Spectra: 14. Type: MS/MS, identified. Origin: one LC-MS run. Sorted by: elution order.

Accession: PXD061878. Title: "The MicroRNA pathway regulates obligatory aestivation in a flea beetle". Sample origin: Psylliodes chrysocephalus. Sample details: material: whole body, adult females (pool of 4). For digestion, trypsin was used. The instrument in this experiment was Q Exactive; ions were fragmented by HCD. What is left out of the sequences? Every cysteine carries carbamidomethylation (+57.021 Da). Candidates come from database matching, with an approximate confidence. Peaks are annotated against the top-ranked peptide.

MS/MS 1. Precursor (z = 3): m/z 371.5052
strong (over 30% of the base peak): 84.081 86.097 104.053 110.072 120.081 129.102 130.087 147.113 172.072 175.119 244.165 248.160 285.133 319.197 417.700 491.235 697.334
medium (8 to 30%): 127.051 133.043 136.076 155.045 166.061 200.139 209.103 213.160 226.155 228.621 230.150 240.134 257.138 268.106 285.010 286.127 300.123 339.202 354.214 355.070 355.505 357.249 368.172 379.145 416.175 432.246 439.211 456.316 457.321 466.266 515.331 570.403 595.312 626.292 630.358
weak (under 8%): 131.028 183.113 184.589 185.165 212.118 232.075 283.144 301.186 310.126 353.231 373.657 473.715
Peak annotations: [(84.081, "immonium K-NH3"), (104.053, "immonium M"), (110.072, "immonium H"), (120.081, "immonium F"), (129.102, "y1-H2O"), (130.087, "y1-NH3"), (133.043, "immonium C(cam)"), (147.113, "y1"), (209.103, "HA internal"), (230.150, "y2-H2O"), (232.075, "AC internal"), (248.160, "y2"), (257.138, "FH-CO internal"), (285.133, "FH internal"), (301.186, "y3-H2O"), (319.197, "y3"), (379.145, "ACF internal"), (416.175, "b3"), (417.700, "y7²⁺"), (466.266, "y4"), (491.235, "y8²⁺"), (626.292, "y5"), (697.334, "y6")]
Leading candidate: MFHACFATK (prob. 99%)
Precursor neutral mass: 1111.494 Da

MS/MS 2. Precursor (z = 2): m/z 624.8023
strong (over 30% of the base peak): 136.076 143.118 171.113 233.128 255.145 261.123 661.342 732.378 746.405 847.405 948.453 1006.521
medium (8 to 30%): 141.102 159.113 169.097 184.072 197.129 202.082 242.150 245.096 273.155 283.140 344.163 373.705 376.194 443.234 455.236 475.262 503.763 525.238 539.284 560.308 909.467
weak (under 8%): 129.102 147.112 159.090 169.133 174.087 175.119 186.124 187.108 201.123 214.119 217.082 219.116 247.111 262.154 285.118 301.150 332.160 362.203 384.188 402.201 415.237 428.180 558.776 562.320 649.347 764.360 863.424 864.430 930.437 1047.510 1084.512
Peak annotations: [(159.090, "immonium W"), (174.087, "a3"), (175.119, "y1"), (184.072, "b3-H2O"), (202.082, "b3"), (262.154, "y2"), (273.155, "a4"), (283.140, "b4-H2O"), (301.150, "b4"), (376.194, "y3"), (384.188, "b5-H2O"), (402.201, "b5"), (475.262, "y4"), (558.776, "y10-H2O²⁺"), (661.342, "y5"), (732.378, "y6"), (847.405, "y7"), (930.437, "y8-H2O"), (948.453, "y8")]
Leading candidate: GGSVTDAWVNSR (prob. 99%)
Precursor neutral mass: 1247.590 Da
Probably mixed in: GLAPYPSSISQK, charge 2, m/z 624.34; its peaks: y1 147.112, b2 171.113, b3 242.150, y3 362.203, y5 562.320, y6 649.347, y7 746.405, y8 909.467, y9 1006.521

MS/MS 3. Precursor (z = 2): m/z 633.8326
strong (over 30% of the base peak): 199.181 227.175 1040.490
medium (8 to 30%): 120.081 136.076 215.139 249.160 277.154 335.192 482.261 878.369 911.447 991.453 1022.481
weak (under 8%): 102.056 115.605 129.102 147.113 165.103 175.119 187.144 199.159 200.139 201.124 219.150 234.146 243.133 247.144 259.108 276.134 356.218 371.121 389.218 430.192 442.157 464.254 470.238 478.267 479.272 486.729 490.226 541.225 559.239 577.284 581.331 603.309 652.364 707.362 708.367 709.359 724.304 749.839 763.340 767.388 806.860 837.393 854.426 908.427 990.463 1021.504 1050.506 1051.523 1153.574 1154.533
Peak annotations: [(102.056, "immonium E"), (120.081, "immonium F"), (129.102, "y1-H2O"), (147.113, "y1"), (199.181, "a2"), (215.139, "LE-CO internal"), (219.150, "VF-CO internal"), (227.175, "b2"), (234.146, "y2"), (243.133, "LE internal"), (247.144, "VF internal"), (335.192, "y3"), (356.218, "b3"), (464.254, "y4-H2O"), (482.261, "y4"), (581.331, "y5"), (652.364, "y6"), (767.388, "y7"), (837.393, "y8-NH3"), (854.426, "y8"), (911.447, "y9"), (1022.481, "y10-H2O"), (1040.490, "y10"), (1153.574, "y11")]
Leading candidate: LLEGSDAVFTSK (prob. 99%)
Precursor neutral mass: 1265.651 Da

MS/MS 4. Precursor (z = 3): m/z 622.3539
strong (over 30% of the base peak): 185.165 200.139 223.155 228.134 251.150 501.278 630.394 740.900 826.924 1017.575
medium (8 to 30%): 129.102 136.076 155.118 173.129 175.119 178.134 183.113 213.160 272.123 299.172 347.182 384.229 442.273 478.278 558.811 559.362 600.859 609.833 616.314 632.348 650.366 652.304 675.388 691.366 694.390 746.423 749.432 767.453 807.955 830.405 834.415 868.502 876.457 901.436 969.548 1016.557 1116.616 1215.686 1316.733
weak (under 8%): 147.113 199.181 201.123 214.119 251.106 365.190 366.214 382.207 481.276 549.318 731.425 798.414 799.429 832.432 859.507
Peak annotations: [(175.119, "y1"), (223.155, "a2"), (251.150, "b2"), (299.172, "NIA internal"), (347.182, "b3-H2O"), (365.190, "b3"), (366.214, "b7-H2O²⁺"), (384.229, "y7²⁺"), (478.278, "b4"), (549.318, "b5"), (558.811, "y10²⁺"), (559.362, "y5"), (630.394, "y6"), (632.348, "b6-H2O"), (650.366, "b6"), (694.390, "y13²⁺"), (731.425, "b7-H2O"), (749.432, "b7"), (767.453, "y7"), (807.955, "y15²⁺"), (868.502, "y8"), (969.548, "y9"), (1116.616, "y10"), (1215.686, "y11"), (1316.733, "y12")]
Leading candidate: HINIATVFTTHATLLGR (prob. 99%)
Precursor neutral mass: 1864.040 Da

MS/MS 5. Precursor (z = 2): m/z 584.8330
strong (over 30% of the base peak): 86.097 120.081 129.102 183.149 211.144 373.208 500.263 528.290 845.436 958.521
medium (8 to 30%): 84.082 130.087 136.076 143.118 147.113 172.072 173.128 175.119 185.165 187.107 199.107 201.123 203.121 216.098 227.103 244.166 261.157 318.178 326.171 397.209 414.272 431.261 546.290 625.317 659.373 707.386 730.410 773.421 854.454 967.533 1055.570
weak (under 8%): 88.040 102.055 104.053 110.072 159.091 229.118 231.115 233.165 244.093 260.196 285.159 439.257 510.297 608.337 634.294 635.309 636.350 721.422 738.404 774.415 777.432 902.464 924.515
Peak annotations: [(84.082, "immonium K-NH3"), (86.097, "immonium L/I"), (88.040, "immonium D"), (129.102, "y1-H2O"), (130.087, "y1-NH3"), (147.113, "y1"), (172.072, "GN internal"), (183.149, "a2"), (201.123, "ID-CO internal"), (211.144, "b2"), (229.118, "ID internal"), (261.157, "y2"), (318.178, "y3"), (326.171, "PID internal"), (431.261, "y4"), (439.257, "b4"), (510.297, "b5"), (528.290, "y10²⁺"), (546.290, "y5"), (659.373, "y6"), (730.410, "y7"), (738.404, "b7"), (845.436, "y8"), (958.521, "y9"), (1055.570, "y10")]
Leading candidate: LPIDALDLGNK (prob. 99%)
Precursor neutral mass: 1167.651 Da
Probably mixed in: GLPEDIMPGIK, charge 2, m/z 585.32; its peaks: y2 260.196, b4 397.209, y4 414.272, b6 625.317, y7 773.421, y8 902.464

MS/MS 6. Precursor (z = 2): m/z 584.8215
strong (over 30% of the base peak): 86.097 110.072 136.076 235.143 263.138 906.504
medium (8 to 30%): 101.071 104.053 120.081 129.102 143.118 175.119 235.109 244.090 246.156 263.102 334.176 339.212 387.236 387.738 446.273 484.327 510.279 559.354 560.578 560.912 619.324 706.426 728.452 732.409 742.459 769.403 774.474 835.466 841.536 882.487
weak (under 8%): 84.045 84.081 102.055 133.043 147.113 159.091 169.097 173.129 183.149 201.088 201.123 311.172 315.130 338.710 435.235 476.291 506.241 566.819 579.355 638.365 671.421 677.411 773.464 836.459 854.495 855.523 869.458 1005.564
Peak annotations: [(84.045, "immonium E-H2O"), (86.097, "immonium L/I"), (102.055, "immonium E"), (120.081, "immonium F"), (136.076, "immonium Y"), (173.129, "LS-CO internal"), (175.119, "y1"), (201.088, "AE internal"), (201.123, "LS internal"), (235.143, "a2"), (246.156, "y2"), (263.138, "b2"), (334.176, "b3"), (446.273, "y4"), (559.354, "y5"), (706.426, "y6"), (835.466, "y7"), (906.504, "y8"), (1005.564, "y9")]
Leading candidate: YVAEFLSLAR (prob. 99%)
Precursor neutral mass: 1167.628 Da

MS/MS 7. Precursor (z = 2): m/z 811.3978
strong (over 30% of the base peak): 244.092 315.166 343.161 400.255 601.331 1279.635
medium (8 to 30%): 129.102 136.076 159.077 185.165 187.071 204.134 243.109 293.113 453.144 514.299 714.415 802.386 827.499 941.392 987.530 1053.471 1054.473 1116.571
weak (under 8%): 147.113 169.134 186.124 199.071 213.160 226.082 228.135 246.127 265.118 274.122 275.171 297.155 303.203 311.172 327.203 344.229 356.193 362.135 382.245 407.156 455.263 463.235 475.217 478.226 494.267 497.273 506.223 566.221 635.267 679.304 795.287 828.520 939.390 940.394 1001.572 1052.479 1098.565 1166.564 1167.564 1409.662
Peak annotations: [(129.102, "y1-H2O"), (136.076, "immonium Y"), (147.113, "y1"), (159.077, "a2"), (186.124, "y2-H2O"), (187.071, "b2"), (204.134, "y2"), (226.082, "b3-H2O"), (228.135, "AGV internal"), (244.092, "b3"), (246.127, "CI-CO internal"), (265.118, "YE-CO internal"), (274.122, "CI internal"), (293.113, "YE internal"), (303.203, "y3"), (311.172, "NPV internal"), (315.166, "a4"), (343.161, "b4"), (382.245, "y4-H2O"), (400.255, "y4"), (453.144, "YEC internal"), (478.226, "a5"), (494.267, "y9²⁺"), (497.273, "y5-NH3"), (506.223, "b5"), (514.299, "y5"), (601.331, "y6"), (635.267, "b6"), (714.415, "y7"), (802.386, "p-H2O²⁺"), (827.499, "y8"), (987.530, "y9"), (1098.565, "y10-H2O"), (1116.571, "y10"), (1279.635, "y11")]
Leading candidate: DAGVYECILSNPVGK (prob. 99%)
Precursor neutral mass: 1620.781 Da
Probably mixed in: VINQILTEMDGMGAK, charge 2, m/z 810.41; its peaks: b2 213.160, y3 275.171, b3 327.203, b4 455.263, y5 463.235, y9 939.390, y10 1052.479

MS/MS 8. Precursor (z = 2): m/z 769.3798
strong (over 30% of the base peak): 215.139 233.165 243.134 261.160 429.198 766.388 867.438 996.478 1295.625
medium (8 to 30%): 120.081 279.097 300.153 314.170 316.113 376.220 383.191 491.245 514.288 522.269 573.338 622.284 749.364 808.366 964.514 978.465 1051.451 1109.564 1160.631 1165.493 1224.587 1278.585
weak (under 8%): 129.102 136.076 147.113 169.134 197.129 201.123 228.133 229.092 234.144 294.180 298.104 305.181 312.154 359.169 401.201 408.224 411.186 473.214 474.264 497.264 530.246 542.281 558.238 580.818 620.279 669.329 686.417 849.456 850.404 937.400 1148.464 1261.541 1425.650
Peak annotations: [(120.081, "immonium F"), (129.102, "y1-H2O"), (147.113, "y1"), (215.139, "a2"), (229.092, "NN internal"), (243.134, "b2"), (294.180, "y2"), (298.104, "EAD-H2O internal"), (300.153, "ADI internal"), (314.170, "b3"), (316.113, "EAD internal"), (359.169, "PFN internal"), (401.201, "a4"), (408.224, "y3"), (411.186, "b4-H2O"), (429.198, "b4"), (473.214, "PFNN internal"), (514.288, "a5"), (522.269, "y4"), (542.281, "b5"), (620.279, "PFNNF internal"), (669.329, "y5"), (749.364, "y6-NH3"), (766.388, "y6"), (850.404, "y7-NH3"), (867.438, "y7"), (978.465, "y8-H2O"), (996.478, "y8"), (1109.564, "y9"), (1224.587, "y10"), (1295.625, "y11")]
Leading candidate: LEADIETPFNNFK (prob. 99%)
Precursor neutral mass: 1536.745 Da

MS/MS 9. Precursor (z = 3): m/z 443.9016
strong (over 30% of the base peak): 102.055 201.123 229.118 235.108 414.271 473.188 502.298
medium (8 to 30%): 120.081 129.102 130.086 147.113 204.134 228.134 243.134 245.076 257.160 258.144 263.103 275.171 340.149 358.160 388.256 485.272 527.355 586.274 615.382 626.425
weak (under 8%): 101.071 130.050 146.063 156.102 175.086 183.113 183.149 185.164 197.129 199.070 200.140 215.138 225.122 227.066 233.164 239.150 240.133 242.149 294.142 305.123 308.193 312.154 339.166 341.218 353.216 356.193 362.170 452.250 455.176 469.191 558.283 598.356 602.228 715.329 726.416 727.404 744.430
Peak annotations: [(101.071, "immonium Q"), (102.055, "immonium E"), (129.102, "y1-H2O"), (130.086, "y1-NH3"), (147.113, "y1"), (200.140, "LN-CO internal"), (201.123, "a2"), (215.138, "IE-CO internal"), (225.122, "IE-H2O internal"), (227.066, "ED-H2O internal"), (228.134, "LN internal"), (229.118, "b2"), (242.149, "LQ internal"), (243.134, "IE internal"), (245.076, "ED internal"), (257.160, "y2-H2O"), (258.144, "y2-NH3"), (275.171, "y2"), (308.193, "y5²⁺"), (340.149, "b3-H2O"), (341.218, "LNL internal"), (356.193, "NLQ internal"), (358.160, "b3"), (388.256, "y3"), (455.176, "b4-H2O"), (473.188, "b4"), (485.272, "y4-NH3"), (502.298, "y4"), (586.274, "b5"), (598.356, "y5-NH3"), (615.382, "y5"), (726.416, "y6-H2O"), (727.404, "y6-NH3"), (744.430, "y6")]
Leading candidate: DIEDLELNLQK (prob. 99%)
Precursor neutral mass: 1328.683 Da
Probably mixed in: DFVLPIGK, charge 2, m/z 444.76; its peaks: y2 204.134, b2 263.103, b3 362.170, y4 414.271, y5 527.355, y6 626.425

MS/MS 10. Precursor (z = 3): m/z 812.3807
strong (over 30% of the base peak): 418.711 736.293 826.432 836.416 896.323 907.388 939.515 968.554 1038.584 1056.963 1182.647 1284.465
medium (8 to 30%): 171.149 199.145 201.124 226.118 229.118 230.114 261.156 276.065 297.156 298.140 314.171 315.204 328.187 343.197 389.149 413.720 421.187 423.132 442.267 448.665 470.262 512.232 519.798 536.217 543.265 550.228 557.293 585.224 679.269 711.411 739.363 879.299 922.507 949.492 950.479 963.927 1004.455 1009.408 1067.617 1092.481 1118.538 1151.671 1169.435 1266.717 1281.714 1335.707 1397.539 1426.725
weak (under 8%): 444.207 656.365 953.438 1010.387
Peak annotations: [(201.124, "ID-CO internal"), (229.118, "ID internal"), (261.156, "y2"), (276.065, "DC internal"), (315.204, "b3"), (328.187, "DIV internal"), (389.149, "LDC internal"), (413.720, "b8²⁺"), (421.187, "y3"), (448.665, "y7²⁺"), (470.262, "b9²⁺"), (512.232, "PEGID internal"), (519.798, "b10²⁺"), (550.228, "y4"), (585.224, "y9²⁺"), (679.269, "y5"), (711.411, "b7"), (736.293, "y6"), (826.432, "b8"), (879.299, "y7-NH3"), (896.323, "y7"), (939.515, "b9"), (1009.408, "y8"), (1038.584, "b10"), (1151.671, "b11"), (1169.435, "y9"), (1284.465, "y10"), (1397.539, "y11"), (1426.725, "b13")]
Leading candidate: KVSPEGIDIVLDCLCGEECNK (prob. 99%)
Precursor neutral mass: 2434.120 Da
Probably mixed in: TGAIVDVPVGEQILGR, charge 2, m/z 812.46; its peaks: b3 230.114, b4 343.197, b5 442.267, b6 557.293, b7 656.365, y9 968.554, y10 1067.617, y11 1182.647, y12 1281.714

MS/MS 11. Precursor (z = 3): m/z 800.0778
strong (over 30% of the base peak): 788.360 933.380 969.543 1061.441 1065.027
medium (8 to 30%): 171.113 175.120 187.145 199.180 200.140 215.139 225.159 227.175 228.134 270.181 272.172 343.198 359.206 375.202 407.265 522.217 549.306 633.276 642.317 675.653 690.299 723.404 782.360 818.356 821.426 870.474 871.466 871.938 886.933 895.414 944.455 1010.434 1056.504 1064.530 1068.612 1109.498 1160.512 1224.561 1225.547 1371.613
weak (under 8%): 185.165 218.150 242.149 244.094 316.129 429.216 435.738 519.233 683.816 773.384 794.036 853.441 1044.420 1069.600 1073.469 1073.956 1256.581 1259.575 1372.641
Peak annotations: [(171.113, "b2"), (175.120, "y1"), (270.181, "b3"), (272.172, "y2"), (359.206, "y3"), (407.265, "LVPP internal"), (519.233, "y4"), (522.217, "y9-H2O²⁺"), (633.276, "y5"), (690.299, "y6"), (818.356, "y7"), (933.380, "y8"), (1044.420, "y9-NH3"), (1056.504, "y19-NH3²⁺"), (1061.441, "y9"), (1065.027, "y19²⁺"), (1160.512, "y10"), (1259.575, "y11")]
Leading candidate: GLVPPLVTTNFVVQDQGNCSPR (prob. 99%)
Precursor neutral mass: 2397.212 Da
Probably mixed in: NLFCGWFNANLSR, charge 2, m/z 799.88; its peaks: b2 228.134, b3 375.202, y7 821.426, y9 1064.530, y10 1224.561

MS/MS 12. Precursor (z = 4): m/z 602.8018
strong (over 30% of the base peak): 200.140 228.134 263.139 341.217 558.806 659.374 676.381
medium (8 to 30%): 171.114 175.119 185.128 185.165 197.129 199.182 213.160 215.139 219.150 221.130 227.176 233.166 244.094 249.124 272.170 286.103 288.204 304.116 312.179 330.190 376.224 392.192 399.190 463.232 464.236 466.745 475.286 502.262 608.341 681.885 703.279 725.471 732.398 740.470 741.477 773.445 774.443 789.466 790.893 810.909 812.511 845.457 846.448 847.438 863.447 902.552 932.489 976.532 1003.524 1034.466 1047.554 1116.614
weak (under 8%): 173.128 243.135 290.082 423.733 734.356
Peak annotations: [(171.114, "b2"), (175.119, "y1"), (312.179, "y2"), (330.190, "y5²⁺"), (466.745, "y7²⁺"), (502.262, "y8²⁺"), (558.806, "y9²⁺"), (608.341, "y10²⁺"), (659.374, "y5"), (681.885, "y11²⁺"), (703.279, "b6"), (732.398, "y12²⁺"), (845.457, "y6"), (932.489, "y7"), (1003.524, "y8"), (1116.614, "y9")]
Leading candidate: GINECEIETFVIASWPHIHR (prob. 99%)
Precursor neutral mass: 2407.178 Da

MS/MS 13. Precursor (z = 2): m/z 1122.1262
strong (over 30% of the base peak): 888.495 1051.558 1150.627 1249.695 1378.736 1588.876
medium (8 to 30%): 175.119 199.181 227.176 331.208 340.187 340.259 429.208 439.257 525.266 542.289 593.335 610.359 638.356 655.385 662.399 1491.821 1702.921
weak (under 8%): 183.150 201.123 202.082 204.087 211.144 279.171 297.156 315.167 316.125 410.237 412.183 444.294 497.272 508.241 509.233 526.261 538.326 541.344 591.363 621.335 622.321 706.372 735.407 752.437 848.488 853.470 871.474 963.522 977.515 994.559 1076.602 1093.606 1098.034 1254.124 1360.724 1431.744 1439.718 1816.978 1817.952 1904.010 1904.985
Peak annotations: [(175.119, "y1"), (183.150, "PI-CO internal"), (199.181, "a2"), (201.123, "LS internal"), (202.082, "SN internal"), (211.144, "PI internal"), (227.176, "b2"), (297.156, "LSN-H2O internal"), (315.167, "LSN internal"), (316.125, "SNN internal"), (331.208, "y3"), (340.187, "PIE internal"), (340.259, "b3"), (429.208, "LSNN internal"), (439.257, "PIEV internal"), (444.294, "y4"), (538.326, "PIEVV internal"), (591.363, "y5"), (638.356, "b6-NH3"), (655.385, "b6"), (662.399, "y6"), (735.407, "b7-NH3"), (752.437, "b7"), (848.488, "b8-NH3"), (871.474, "y8-NH3"), (888.495, "y8"), (994.559, "b9"), (1051.558, "y9"), (1076.602, "b10-NH3"), (1150.627, "y10"), (1249.695, "y11"), (1360.724, "y12-H2O"), (1378.736, "y12"), (1491.821, "y13"), (1588.876, "y14"), (1702.921, "y15"), (1816.978, "y16"), (1904.010, "y17")]
Leading candidate: LLLSNNPIEVVYPEAFLGVR (prob. 99%)
Precursor neutral mass: 2242.238 Da

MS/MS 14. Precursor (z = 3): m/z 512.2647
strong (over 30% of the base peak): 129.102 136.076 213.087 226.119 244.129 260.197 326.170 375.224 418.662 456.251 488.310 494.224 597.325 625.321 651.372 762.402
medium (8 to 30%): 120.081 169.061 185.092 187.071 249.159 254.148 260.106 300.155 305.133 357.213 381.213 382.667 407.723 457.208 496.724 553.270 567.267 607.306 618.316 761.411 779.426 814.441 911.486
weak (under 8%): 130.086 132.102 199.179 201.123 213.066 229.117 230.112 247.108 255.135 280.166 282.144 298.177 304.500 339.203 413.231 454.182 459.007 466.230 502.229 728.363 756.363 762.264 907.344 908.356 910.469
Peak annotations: [(132.102, "y1"), (136.076, "immonium Y"), (169.061, "b2-H2O"), (185.092, "PD-CO internal"), (187.071, "b2"), (201.123, "DL-CO internal"), (213.087, "PD internal"), (229.117, "DL internal"), (244.129, "DK internal"), (260.106, "MQ internal"), (260.197, "y2"), (282.144, "b3-H2O"), (300.155, "b3"), (326.170, "LPD internal"), (357.213, "y3-H2O"), (375.224, "y3"), (381.213, "y6-H2O²⁺"), (457.208, "PDLM internal"), (488.310, "y4"), (494.224, "b5-H2O"), (597.325, "a6"), (607.306, "b6-H2O"), (618.316, "y10²⁺"), (625.321, "b6"), (651.372, "y5"), (728.363, "a7"), (756.363, "b7"), (761.411, "y6-H2O"), (762.402, "y6-NH3"), (779.426, "y6"), (910.469, "y7")]
Leading candidate: EGLPDLMQYLDKL (prob. 99%)
Precursor neutral mass: 1533.772 Da